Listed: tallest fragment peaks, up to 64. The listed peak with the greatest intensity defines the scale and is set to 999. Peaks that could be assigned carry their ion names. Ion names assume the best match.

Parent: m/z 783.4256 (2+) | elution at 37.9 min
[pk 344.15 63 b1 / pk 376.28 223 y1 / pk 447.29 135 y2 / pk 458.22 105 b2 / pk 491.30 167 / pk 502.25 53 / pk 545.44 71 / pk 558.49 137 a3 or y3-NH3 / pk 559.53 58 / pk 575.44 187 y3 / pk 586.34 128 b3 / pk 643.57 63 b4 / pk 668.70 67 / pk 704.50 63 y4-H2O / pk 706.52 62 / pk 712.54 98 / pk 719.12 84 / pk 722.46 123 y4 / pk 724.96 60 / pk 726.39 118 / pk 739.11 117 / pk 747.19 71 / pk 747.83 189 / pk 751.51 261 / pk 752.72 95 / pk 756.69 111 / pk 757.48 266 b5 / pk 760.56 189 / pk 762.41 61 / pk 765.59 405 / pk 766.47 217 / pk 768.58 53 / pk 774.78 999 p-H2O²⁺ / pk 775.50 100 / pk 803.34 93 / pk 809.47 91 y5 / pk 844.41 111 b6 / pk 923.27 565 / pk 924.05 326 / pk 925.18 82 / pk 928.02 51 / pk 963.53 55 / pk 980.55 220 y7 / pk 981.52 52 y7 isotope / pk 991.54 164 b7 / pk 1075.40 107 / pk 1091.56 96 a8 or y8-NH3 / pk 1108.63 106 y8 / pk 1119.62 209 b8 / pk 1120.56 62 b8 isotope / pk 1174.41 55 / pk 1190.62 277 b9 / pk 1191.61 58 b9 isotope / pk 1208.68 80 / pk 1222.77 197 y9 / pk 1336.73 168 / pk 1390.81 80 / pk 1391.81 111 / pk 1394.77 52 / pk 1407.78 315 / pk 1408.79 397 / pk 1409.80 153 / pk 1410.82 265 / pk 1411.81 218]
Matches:
#1 [TMT6plex]-NNQGNSFQAK[TMT6plex], 99%
Molecular formula: C61[13C]8H110N18[15N]2O21
Precursor error: +0.2 ppm
Explained intensity: 41%
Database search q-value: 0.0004
Order not fixed by the main ion series: none

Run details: The sample is from Mus musculus. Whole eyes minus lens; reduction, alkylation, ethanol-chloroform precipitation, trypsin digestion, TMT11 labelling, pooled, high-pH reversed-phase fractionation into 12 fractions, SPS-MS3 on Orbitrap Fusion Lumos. Digest: trypsin. Precursors were fragmented using CID; instrument: Orbitrap Fusion Lumos. Fragments were measured at unit resolution, so match them within 0.5 m/z.